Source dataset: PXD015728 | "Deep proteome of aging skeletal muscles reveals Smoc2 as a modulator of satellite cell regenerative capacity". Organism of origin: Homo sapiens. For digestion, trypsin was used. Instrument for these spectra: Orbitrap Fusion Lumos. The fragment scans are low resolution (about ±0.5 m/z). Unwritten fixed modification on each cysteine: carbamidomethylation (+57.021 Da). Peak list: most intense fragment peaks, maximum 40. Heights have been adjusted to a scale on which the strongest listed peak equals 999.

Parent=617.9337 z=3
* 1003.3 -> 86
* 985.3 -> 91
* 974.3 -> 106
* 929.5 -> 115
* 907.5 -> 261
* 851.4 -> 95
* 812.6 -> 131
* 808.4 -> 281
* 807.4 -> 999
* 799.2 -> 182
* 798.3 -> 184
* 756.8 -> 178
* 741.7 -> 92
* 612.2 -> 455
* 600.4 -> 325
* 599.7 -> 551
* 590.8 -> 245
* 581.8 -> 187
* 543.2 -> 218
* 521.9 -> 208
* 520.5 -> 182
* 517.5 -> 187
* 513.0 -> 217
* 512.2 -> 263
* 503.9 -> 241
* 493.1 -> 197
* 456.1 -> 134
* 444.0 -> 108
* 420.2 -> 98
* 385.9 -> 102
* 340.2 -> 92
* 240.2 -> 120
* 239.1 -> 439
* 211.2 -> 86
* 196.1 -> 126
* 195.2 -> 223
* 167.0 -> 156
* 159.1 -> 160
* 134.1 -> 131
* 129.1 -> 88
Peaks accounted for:
493.1 → y4
420.2 → y7 2+ +CAD
456.1 → y8 2+ +A
756.8 → y13 2+
807.4 → y14 2+ +T
239.1 → b2 +TH
340.2 → b3 +T
211.2 → a2
612.2 → prec-H2O 3+
Top candidate: THTGERPYACADCGTR
Reliability: 90%
Modifications: only the fixed ones | Elemental formula: C73H114N26O27S2 | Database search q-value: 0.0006 | Protein match: Zinc finger protein 771 (ZNF771, Q7L3S4) | Protein positions: 196-211 | Protein's organism: Homo sapiens | Measured neutral mass: 1850.779 Da